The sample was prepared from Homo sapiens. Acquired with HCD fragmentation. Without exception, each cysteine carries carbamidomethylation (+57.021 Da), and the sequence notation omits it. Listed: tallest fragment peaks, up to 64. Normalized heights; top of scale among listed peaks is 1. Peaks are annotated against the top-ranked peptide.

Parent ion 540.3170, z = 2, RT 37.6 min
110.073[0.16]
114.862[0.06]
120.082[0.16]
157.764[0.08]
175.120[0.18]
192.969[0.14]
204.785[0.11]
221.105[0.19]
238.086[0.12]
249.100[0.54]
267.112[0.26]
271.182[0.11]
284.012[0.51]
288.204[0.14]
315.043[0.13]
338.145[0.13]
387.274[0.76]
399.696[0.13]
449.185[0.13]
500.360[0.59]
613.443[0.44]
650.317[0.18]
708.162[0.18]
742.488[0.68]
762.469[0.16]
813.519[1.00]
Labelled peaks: y7 at 813.519, y3 at 387.274, y6 at 742.488, y4 at 500.360, b2-H2O at 249.100, y5 at 613.443, b2 at 267.112, y1 at 175.120, Imm-H at 110.073, y2 at 288.204, b4-H2O at 449.185, b3 at 338.145, y2-NH3 at 271.182
Top hit: EHAELIVLR (99%)
Elemental formula: C48H82N14O14
Calculated monoisotopic mass: 1078.6135 Da
Intensity explained: 71%
Protein's organism: Homo sapiens
Observed mass: 1078.619 Da
Order not fixed by the main ion series: E1-H2